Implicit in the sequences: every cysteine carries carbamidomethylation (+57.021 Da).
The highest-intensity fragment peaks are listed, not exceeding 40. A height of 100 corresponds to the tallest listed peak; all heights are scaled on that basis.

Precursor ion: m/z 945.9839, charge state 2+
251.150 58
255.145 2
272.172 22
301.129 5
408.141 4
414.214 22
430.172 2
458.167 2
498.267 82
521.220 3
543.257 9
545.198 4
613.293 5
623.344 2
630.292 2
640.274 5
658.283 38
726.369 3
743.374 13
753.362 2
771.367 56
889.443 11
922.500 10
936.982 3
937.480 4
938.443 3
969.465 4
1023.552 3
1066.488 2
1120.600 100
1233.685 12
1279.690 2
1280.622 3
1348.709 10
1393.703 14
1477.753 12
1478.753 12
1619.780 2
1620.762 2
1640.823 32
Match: IHYEDIPTPVLDPEPR (0.99)
Modifications: none
Calculated mass: 1889.9523 Da
Error: +0.5 ppm
Share of listed intensity explained: 96%
Protein match: succinate dehydrogenase (sdhA, Q1D6J1)
Protein positions: 608-623
Observed mass: 1889.953 Da
Stretches of unproven order: P9-L11, P13-E14, P15-R16
Fragment annotation: 1120.600 = y10; 498.267 = y4; 251.150 = b2; 771.367 = b6; 658.283 = b5; 1640.823 = y14; 414.214 = b3; 272.172 = y2; 1393.703 = b12; 743.374 = a6; 1478.753 = y13 M+1; 1233.685 = y11; 1477.753 = y13; 889.443 = y15^2; 922.500 = y8; 1348.709 = y12; 543.257 = b4; 613.293 = y5; 640.274 = b5-H2O; 301.129 = HY internal; 969.465 = b8; 937.480 = parent-H2O^2 M+1; 545.198 = HYED internal; 408.141 = YED internal; 1023.552 = y9; 521.220 = YEDI internal; 936.982 = parent-H2O^2; 255.145 = y2-NH3; 623.344 = PTPVLD internal; 630.292 = a5; 430.172 = HYE internal; 753.362 = b6-H2O

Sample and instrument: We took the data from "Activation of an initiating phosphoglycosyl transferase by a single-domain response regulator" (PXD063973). The origin of the sample is Myxococcus xanthus DK 1622. Sample details: strain: DK1622 background; material: cells. Protease for the digest: trypsin. Spectra from Orbitrap Exploris 480, fragmentation method HCD.